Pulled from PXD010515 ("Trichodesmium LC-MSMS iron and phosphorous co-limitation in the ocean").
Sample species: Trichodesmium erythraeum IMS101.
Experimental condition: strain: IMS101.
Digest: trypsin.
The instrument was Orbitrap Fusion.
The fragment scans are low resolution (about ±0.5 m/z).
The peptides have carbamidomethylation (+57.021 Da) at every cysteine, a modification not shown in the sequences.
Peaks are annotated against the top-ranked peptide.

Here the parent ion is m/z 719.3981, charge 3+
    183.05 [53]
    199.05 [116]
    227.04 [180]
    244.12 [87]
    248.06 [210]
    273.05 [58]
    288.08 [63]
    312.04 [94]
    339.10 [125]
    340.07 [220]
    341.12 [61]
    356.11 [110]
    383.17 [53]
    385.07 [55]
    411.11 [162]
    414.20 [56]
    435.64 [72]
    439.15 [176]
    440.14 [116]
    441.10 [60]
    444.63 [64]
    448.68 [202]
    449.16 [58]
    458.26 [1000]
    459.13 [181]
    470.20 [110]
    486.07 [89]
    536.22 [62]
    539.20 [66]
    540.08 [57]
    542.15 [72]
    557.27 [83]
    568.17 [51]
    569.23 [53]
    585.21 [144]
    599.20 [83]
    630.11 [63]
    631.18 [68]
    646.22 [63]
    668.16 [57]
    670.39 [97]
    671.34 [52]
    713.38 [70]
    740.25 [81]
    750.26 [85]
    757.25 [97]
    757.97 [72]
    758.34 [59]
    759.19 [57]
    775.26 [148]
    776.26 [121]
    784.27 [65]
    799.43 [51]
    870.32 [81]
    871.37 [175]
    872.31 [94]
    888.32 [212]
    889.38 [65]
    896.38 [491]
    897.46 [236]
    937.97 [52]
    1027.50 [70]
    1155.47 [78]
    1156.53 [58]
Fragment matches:
y2 248.06
b3-NH3 339.10
b3 356.11
y8^2+ 448.68
y4 458.26
y4 isotope 459.13
b4-NH3 486.07
y5-H2O 539.20
b5-H2O 542.15
y5 557.27
y11-H2O^2+ 569.23
b6-NH3 630.11
y6 670.39
y6 isotope 671.34
b7-H2O 757.25
b7 775.26
y7 799.43
b8-H2O 870.32
b8-NH3 871.37
b8-NH3 isotope 872.31
b8 888.32
y8 896.38
y8 isotope 897.46
y9 1027.50
y11 1155.47
y11 isotope 1156.53
Candidate: QNLFGSQLLGAMPELVPITK (prob. 0.99)
PTMs: none
Matched intensity: 57%
Bond coverage: 11 of 19
Protein match: Putative sensor protein (Tery_4298, Q10WT1)
Position in protein: 336-355
Taxon: Trichodesmium erythraeum
Order not shown by the fragments: Q1-L3, F4-Q7, G10-A11, P17-I18, T19-K20